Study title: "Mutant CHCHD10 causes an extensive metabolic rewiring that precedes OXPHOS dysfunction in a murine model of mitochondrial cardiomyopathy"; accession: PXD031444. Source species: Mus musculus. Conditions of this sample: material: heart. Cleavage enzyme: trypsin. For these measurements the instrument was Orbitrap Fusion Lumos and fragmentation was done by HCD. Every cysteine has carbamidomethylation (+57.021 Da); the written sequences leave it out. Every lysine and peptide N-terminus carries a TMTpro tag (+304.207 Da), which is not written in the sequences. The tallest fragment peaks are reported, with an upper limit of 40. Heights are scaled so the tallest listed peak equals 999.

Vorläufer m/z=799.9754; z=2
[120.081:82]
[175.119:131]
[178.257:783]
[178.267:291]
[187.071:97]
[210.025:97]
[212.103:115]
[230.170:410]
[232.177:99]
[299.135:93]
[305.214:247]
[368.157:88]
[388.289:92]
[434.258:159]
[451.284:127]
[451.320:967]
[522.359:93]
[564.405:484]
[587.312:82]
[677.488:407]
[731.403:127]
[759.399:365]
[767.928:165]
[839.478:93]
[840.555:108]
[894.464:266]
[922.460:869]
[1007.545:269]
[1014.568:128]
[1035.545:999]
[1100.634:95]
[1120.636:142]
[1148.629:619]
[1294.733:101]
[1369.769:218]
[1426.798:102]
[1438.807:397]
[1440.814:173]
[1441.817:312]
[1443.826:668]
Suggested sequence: EH[Oxidation]TAYLIK [high]
Chemical formula: C61[13C]14H121N13[15N]4O20 | Error: +2.3 ppm | Intensity explained: 55% | Backbone bonds with an ion: 6 of 7 | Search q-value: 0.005 | Measured neutral mass: 1597.936 Da | Residues the ladder does not order: T3-A4
Fragment ions: 305.214 cleaved tag | 434.258 b1 | 451.320 y1 | 564.405 y2 | 587.312 b2 | 677.488 y3 | 731.403 a4 | 759.399 b4 | 840.555 y4 | 894.464 a5 | 922.460 b5 | 1007.545 a6 | 1035.545 b6 | 1120.636 a7 | 1148.629 b7